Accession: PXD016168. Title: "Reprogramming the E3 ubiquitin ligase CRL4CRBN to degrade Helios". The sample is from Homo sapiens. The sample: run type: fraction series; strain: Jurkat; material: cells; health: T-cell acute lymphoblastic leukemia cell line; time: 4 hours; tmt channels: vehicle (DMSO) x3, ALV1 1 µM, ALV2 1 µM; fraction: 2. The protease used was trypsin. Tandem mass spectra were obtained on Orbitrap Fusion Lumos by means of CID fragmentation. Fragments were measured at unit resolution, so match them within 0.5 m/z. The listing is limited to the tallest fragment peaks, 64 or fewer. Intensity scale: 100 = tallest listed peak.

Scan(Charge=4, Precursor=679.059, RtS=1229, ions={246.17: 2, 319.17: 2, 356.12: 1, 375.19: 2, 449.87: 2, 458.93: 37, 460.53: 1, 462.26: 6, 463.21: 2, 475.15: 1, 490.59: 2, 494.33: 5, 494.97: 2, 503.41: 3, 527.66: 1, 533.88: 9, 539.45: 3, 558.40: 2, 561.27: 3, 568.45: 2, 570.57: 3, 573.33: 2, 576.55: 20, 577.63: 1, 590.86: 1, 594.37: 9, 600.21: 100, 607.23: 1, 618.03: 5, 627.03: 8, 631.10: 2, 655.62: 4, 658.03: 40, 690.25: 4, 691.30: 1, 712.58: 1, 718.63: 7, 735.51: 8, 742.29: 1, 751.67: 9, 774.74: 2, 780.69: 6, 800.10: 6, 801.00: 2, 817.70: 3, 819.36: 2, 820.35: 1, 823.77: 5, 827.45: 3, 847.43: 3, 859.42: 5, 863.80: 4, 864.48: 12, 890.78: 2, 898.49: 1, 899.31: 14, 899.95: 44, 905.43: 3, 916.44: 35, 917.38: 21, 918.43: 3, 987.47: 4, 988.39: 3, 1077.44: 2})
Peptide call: (tmt)-HHSWSDSSVGC(cam)EQAPEEVSEAR [firm, 99%]
Calculated monoisotopic mass: 2712.2037 Da | Matched intensity: 62% | Backbone bonds with an ion: 9 of 21 | Taxon: Homo sapiens | Residues whose order the peaks leave open: H1-S5, D6-C11, P15-E16, E20-R22
Explained peaks:
375.19,y3
462.26,y4
561.27,y5
690.25,y6
916.44,y8
458.93,y8^2+
987.47,y9
494.33,y9^2+
864.48,b5
735.51,b11^2+
800.10,b12^2+
863.80,b13^2+
576.55,b13^3+
600.21,b14^3+
751.67,b18^3+
533.88,b7^2+ or b12^3+
594.37,b14-H2O^3+ or b14-NH3^3+
899.31,b14^2+ or y8-NH3
463.21,y4 iso1
691.30,y6 iso1
917.38,y8 iso1
988.39,y9 iso1